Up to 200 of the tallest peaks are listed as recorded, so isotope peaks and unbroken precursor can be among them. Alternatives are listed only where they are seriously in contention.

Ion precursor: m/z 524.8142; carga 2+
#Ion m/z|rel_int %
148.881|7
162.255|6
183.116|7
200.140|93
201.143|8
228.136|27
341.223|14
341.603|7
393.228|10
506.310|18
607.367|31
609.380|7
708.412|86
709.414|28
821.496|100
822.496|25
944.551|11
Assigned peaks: y3 +FAR 393.228, y4 +L 506.310, y5 +T 607.367, y6 +T 708.412, y7 +L 821.496, b2 +NL 228.136, b3 +L 341.223, a2 200.140, a2 iso1 201.143, y6 iso1 709.414, y7 iso1 822.496
Assignment: NLLTTLFAR - 0.99
Molecular formula: C48H81N13O13
Matched intensity: 91%
Bonds covered: 5 of 8
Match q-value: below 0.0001

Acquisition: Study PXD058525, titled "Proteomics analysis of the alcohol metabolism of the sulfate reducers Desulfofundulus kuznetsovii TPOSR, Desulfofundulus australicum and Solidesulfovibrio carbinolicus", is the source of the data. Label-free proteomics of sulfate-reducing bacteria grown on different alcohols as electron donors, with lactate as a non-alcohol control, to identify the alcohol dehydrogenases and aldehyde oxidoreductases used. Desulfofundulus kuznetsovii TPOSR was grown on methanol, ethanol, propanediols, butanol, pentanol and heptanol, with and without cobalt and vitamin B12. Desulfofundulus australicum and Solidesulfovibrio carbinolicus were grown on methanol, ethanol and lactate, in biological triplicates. Sample details: material: cells; genotype: wild type; treatment: electron donor: ethanol; dose: 20 mM; medium: sulfate basal medium with cobalt and vitamin B12; time: mid-exponential phase. Protein digestion was performed with trypsin. Instrument: Orbitrap Exploris 480; fragmentation: HCD.